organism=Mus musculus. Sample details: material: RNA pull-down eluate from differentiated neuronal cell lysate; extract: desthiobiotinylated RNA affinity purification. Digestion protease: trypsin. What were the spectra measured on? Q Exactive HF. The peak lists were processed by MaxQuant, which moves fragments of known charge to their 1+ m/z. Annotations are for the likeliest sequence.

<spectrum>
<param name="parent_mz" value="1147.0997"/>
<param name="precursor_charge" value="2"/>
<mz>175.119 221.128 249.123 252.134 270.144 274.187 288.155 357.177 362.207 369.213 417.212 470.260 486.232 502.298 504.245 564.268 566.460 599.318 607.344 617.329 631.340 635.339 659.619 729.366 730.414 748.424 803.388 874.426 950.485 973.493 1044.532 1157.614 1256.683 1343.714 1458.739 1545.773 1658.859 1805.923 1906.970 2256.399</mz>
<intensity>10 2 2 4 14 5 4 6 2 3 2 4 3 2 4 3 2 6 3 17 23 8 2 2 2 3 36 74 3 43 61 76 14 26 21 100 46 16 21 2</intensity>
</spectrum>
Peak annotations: 175.12: y1 +R, 274.19: y2 +V, 502.30: y4 +EV, 631.34: y5 +E, 803.39: y7 +GD, 874.43: y8 +A, 973.49: y9 +V, 1044.53: y10 +A, 1157.61: y11 +L, 1256.68: y12 +V, 1343.71: y13 +S, 1458.74: y14 +D, 1545.77: y15 +S, 1658.86: y16 +L, 1805.92: y17 +F, 1906.97: y18 +T, 288.16: b3 +ISS, 635.34: b6 +VTF, 748.42: b7 +L, 950.49: b9 +SD, 270.14: b3-H2O, 369.21: b4-H2O, 470.26: b5-H2O, 617.33: b6-H2O, 730.41: b7-H2O, 607.34: a6, 221.13: internal-TF-CO, 249.12: internal-TF, 362.21: internal-TFL
Top candidate: ISSVTFLSDSVLAVAGDEEVVR
Certainty: 99%
PTMs: none
Elemental formula: C100H165N25O36
Share of listed intensity explained: 94%
Cleavages seen: 17 of 21
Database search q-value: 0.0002
Order not shown by the fragments: I1-S3, G16-D17, E19-V20